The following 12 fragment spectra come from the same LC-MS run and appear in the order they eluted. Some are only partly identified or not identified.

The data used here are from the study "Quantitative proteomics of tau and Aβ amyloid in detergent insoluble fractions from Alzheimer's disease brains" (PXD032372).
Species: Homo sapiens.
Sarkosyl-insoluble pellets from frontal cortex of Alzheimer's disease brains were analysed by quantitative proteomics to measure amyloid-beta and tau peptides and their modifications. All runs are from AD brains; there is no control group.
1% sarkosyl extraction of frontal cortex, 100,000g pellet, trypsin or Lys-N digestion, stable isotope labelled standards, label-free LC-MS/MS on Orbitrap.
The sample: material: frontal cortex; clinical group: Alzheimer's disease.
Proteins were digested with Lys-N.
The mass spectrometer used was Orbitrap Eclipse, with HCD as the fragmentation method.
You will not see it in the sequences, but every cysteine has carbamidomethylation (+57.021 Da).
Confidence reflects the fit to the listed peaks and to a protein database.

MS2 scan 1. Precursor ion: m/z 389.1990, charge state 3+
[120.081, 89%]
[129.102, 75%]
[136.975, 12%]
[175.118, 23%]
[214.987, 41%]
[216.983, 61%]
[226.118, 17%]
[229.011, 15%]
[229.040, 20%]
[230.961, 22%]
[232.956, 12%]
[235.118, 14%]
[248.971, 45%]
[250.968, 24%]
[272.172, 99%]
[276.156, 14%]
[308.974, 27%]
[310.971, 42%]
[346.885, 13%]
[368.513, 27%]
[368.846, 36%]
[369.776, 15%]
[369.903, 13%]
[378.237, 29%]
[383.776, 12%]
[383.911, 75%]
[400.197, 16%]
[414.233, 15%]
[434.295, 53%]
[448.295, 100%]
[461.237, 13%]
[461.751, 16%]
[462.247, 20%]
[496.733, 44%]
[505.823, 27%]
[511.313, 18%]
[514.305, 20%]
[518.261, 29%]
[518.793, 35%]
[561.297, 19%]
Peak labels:
276.156  y2 +KE
461.237  y4 +AN
518.261  y5 +G
414.233  b4
561.297  b5 +F
120.081  F immonium
Match: KVGEFSGANKE 0.90
Theoretical neutral mass: 1164.5775 Da
Error: -2.0 ppm
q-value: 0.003
Source protein: Thioredoxin (TXN, P10599)
Precursor neutral mass: 1164.575 Da

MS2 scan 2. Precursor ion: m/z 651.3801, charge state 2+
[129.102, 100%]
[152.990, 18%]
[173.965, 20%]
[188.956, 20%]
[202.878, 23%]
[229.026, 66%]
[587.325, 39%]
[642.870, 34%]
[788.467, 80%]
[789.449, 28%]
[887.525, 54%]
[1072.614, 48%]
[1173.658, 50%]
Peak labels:
788.467  y7
887.525  y8 +V
1072.614  y10 +NA
1173.658  y11 +T
587.325  y11++
642.870  prec-NH3++
Match: KTNAVSEIKRVG 0.90
Theoretical neutral mass: 1300.7463 Da
Error: -0.5 ppm
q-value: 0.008
Source protein: Drebrin-like protein (DBNL, Q9UJU6)
Precursor neutral mass: 1300.746 Da

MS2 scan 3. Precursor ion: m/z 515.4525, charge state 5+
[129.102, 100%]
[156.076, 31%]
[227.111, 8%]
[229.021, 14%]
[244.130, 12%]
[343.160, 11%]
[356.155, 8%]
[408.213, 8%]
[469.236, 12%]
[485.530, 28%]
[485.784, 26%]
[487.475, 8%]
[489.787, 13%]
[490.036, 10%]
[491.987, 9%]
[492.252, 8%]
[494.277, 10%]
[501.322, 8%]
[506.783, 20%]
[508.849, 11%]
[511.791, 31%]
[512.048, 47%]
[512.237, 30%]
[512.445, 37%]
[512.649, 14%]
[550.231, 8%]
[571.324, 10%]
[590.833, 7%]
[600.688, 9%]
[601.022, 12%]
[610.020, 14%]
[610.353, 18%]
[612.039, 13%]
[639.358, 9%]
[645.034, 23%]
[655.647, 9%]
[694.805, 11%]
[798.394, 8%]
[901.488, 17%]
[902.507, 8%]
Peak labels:
156.076  y1 +H
227.111  y2 +A
356.155  y3 +E
469.236  y4 +I
694.805  y12++
408.213  b7++
343.160  b6-NH3++
798.394  b7-NH3
512.048  prec-NH3^5
Match: KARDACIIEKGEEHCGHLIEAH 0.90
Theoretical neutral mass: 2572.2275 Da
Error: -0.5 ppm
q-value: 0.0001
Source protein: Cytochrome c oxidase copper chaperone (COX17, Q14061)
Precursor neutral mass: 2572.226 Da

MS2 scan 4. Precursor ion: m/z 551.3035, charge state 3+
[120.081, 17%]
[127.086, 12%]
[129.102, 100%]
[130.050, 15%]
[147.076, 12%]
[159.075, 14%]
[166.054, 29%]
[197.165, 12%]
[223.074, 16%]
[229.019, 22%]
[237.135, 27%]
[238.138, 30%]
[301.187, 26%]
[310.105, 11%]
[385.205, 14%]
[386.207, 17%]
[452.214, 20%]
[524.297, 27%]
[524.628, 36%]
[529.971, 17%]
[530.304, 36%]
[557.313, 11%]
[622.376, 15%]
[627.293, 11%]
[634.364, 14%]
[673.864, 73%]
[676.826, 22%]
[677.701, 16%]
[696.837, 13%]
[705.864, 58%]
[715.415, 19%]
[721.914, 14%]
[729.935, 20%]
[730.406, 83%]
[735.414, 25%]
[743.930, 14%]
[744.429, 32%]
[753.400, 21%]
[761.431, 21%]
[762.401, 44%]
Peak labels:
166.054  y1 +M(+15.99)
223.074  y2 +G
310.105  y3 +S
705.864  y12++
762.401  y13++ +I
622.376  b10++
715.415  b12++ +VS
743.930  b13++ +G
159.075  y2-CH4SO
452.214  y8-H2O++
673.864  y12-CH4SO++
730.406  y13-CH4SO++
753.400  y13-H2O++
557.313  b9-NH3++
735.414  b13-NH3++
529.971  prec-CH4SO+++
120.081  F immonium
Match: KISFRVNREIVSGM(+15.99) 0.90
Theoretical neutral mass: 1650.8876 Da
Error: +0.7 ppm
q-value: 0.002
Source protein: Rho GDP-dissociation inhibitor 1 (ARHGDIA, P52565)
Precursor neutral mass: 1650.889 Da

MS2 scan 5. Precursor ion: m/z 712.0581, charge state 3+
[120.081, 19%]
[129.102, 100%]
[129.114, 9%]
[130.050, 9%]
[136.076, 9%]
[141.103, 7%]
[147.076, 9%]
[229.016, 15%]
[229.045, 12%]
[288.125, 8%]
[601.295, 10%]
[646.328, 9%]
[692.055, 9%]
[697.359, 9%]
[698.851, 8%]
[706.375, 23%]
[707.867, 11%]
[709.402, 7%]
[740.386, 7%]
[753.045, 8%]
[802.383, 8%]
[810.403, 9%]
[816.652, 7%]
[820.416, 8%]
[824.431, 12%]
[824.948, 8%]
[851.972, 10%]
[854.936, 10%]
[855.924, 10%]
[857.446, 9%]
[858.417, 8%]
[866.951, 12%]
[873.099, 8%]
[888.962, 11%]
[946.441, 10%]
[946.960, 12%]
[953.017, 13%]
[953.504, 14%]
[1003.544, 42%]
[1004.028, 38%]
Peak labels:
147.076  y1 +Q
824.431  y15++
888.962  y16++ +E
953.017  y17++ +K
1003.544  y18++ +T
130.050  y1-NH3
706.375  prec-NH3+++
120.081  F immonium
129.114  R immonium
Match: KTKEGVREVFETATRAALQ 0.90
Theoretical neutral mass: 2133.1542 Da
Error: -0.8 ppm
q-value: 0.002
Source protein: Rho-related GTP-binding protein RhoB (RHOB, P62745)
Precursor neutral mass: 2133.152 Da

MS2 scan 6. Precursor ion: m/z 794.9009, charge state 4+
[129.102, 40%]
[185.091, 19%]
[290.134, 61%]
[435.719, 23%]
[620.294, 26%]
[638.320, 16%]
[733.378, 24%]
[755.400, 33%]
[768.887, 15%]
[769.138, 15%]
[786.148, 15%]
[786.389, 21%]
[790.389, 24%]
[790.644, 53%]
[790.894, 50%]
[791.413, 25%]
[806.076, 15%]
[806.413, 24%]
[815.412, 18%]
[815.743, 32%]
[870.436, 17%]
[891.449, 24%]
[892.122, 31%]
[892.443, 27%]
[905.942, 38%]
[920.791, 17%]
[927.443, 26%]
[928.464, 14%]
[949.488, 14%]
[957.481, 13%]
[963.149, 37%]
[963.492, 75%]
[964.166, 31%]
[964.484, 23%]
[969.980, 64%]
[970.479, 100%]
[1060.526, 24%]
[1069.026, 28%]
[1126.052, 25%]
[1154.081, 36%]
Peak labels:
290.134  y3 +PSS
620.294  y6 +DSK
733.378  y7 +L
870.436  y8 +H
435.719  y8++
927.443  y9 +G
755.400  b7
790.894  b14++
905.942  b16++ +TE
969.980  b17++ +Q
1069.026  b19++ +PT
1154.081  b21++ +LG
815.412  b22+++ +H
891.449  b24+++ +LD
963.149  b26+++ +SK
1060.526  b19-NH3++
790.389  prec-H2O++++
790.644  prec-NH3++++
185.091  PS internal
815.743  b22+++ M+1
963.492  b26+++ M+1
970.479  b17++ M+1
Match: (+42.01)-SSARTPLPTLNERDTEQPTLGHLDSKPSS 0.90
Theoretical neutral mass: 3175.5745 Da
Error: -0.0 ppm
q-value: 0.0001
Source protein: Serine/threonine-protein kinase MARK2 (MARK2, Q7KZI7)
Precursor neutral mass: 3175.574 Da

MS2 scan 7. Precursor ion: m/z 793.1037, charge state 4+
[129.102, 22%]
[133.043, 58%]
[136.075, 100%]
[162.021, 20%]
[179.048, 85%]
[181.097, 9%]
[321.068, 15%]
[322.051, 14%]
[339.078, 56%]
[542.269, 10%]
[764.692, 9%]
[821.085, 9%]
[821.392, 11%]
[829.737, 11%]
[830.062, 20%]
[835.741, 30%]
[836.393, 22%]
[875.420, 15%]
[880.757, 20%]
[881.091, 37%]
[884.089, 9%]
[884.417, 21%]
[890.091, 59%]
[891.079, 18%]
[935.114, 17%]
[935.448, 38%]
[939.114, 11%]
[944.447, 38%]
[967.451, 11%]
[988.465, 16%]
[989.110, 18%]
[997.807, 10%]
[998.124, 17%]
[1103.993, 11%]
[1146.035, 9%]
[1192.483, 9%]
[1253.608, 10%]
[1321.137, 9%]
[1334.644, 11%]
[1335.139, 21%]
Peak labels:
179.048  y1 +C
339.078  y2 +C
1103.993  y17++
542.269  b4
1192.483  b9
1146.035  b18++
835.741  b20+++ +LT
1334.644  b21++ +Y
890.091  b21+++
944.447  b22+++ +Y
321.068  y2-H2O
133.043  C(cam) immonium
136.075  Y immonium
1335.139  b21++ M+1
Match: KFEHCNFNDVTTRLRENELTYYCC 0.90
Theoretical neutral mass: 3168.3852 Da
Error: +0.2 ppm
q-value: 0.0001
Source protein: CD59 glycoprotein (CD59, P13987)
Precursor neutral mass: 3168.386 Da

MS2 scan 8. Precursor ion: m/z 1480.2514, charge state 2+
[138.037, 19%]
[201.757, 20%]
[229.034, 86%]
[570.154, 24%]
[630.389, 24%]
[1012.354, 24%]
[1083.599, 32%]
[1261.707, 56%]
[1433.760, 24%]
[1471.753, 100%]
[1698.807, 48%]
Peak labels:
630.389  y6
1261.707  y13
1433.760  y15 +GD
1083.599  b10
1698.807  b16
1471.753  prec-NH3++
Match: KLVQDVANNTNEEAGDGTTTATVLARSIA 0.60; alternatively something else 0.40
Precursor neutral mass: 2958.488 Da

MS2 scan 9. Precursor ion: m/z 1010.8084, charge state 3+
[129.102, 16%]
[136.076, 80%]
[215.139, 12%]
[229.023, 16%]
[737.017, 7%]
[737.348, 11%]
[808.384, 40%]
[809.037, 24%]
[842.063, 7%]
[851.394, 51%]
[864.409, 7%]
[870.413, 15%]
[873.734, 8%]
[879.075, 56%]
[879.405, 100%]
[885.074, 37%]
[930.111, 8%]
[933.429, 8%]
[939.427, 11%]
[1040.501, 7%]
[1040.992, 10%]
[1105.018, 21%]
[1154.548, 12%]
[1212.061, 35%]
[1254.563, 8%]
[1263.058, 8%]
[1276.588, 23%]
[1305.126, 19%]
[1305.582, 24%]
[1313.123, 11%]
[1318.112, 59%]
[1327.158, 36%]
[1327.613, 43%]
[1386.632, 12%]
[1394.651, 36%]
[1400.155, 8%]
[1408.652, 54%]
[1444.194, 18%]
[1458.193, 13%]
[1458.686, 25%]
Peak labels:
215.139  y2 +VP
1040.501  b17++
1105.018  b18++ +E
1154.548  b19++ +V
1212.061  b20++ +D
1276.588  b21++ +E
1408.652  b23++ +TY
1458.193  b24++ +V
933.429  y8-H2O
939.427  b15-H2O++
1318.112  b22-H2O++
1400.155  b23-NH3++
136.076  Y immonium
1458.686  b24++ M+1
Match: KCCTESLVNRRPCFSALEVDETYVP 0.90
Theoretical neutral mass: 3029.4045 Da
Error: -0.4 ppm
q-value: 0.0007
Source protein: Albumin (ALB, P02768)
Precursor neutral mass: 3029.403 Da

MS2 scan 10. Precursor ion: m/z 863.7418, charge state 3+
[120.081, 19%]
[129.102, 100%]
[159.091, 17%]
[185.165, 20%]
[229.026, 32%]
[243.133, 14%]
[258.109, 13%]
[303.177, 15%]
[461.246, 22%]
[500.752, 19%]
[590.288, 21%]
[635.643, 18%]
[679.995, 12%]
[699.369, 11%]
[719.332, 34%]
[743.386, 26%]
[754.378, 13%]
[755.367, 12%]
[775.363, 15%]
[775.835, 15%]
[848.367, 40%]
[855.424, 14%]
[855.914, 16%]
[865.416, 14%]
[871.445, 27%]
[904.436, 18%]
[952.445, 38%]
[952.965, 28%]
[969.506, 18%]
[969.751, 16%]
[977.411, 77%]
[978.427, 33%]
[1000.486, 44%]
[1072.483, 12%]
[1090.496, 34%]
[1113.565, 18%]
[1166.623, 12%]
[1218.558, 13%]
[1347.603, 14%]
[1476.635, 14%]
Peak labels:
303.177  y2 +RQ
461.246  y4 +SA
590.288  y5 +E
719.332  y6 +E
848.367  y7 +E
977.411  y8 +E
1090.496  y9 +L
1218.558  y10 +Q
1347.603  y11 +E
1476.635  y12 +E
743.386  b6
871.445  b7 +Q
1000.486  b8 +E
500.752  b8++
1113.565  b9 +L
1072.483  y9-H2O
243.133  EL internal
258.109  QE internal
Match: KMQQNIQELEEQLEEEESARQ 0.99
Theoretical neutral mass: 2588.2024 Da
Error: +0.4 ppm
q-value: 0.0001
Source protein: Myosin-9 (MYH9, P35579)
Precursor neutral mass: 2588.204 Da

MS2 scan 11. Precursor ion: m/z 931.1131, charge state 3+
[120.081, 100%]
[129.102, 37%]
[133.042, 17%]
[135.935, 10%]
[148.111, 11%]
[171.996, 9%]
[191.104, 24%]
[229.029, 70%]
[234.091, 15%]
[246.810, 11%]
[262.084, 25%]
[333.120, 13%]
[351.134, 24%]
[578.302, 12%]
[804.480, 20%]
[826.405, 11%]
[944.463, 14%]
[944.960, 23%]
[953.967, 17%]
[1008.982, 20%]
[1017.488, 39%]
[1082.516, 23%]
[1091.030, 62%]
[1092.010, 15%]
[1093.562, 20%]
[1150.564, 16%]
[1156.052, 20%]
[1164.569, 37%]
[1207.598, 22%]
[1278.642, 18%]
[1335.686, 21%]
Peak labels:
191.104  y2 +TA
351.134  y3 +C
578.302  b6
804.480  b8 +IL
1093.562  b11 +SMA
1278.642  b13 +NA
1335.686  b14 +G
1017.488  b21++
1091.030  b22++ +F
1164.569  b23++ +F
333.120  y3-H2O
944.463  b20-H2O++
944.960  b20-NH3++
1008.982  b21-NH3++
1082.516  b22-NH3++
1156.052  b23-NH3++
234.091  CT-CO internal
262.084  CT internal
120.081  F immonium
133.042  C(cam) immonium
Match: KHTGPGILSMANAGPNTNGSQFFICTA 0.90
Theoretical neutral mass: 2790.3218 Da
Error: -1.5 ppm
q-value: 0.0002
Source protein: Peptidyl-prolyl cis-trans isomerase A (PPIA, P62937)
Precursor neutral mass: 2790.317 Da

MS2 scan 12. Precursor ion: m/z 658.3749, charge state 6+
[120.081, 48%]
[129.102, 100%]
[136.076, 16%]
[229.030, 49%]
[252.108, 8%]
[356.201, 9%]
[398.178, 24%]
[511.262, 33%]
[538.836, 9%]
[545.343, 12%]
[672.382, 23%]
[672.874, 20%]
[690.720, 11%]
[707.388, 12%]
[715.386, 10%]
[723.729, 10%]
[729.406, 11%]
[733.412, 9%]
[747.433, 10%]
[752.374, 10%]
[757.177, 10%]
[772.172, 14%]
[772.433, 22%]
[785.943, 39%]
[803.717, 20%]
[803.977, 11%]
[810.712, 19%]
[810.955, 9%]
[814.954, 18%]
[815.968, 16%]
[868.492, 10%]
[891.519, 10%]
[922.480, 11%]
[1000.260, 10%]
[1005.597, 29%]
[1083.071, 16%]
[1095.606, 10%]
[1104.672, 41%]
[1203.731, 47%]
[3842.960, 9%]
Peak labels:
398.178  y5
511.262  y6 +I
707.388  y8 +PV
672.382  y14++
814.954  y17++ +GLD
690.720  y21+++
545.343  b5
747.433  b7 +TT
252.108  GGH internal
120.081  F immonium
Match: KIFGVTTLDIVRANTFVAELKGLDPARVNVPVIGGHAG 0.60; alternatively something else 0.40
Precursor neutral mass: 3944.206 Da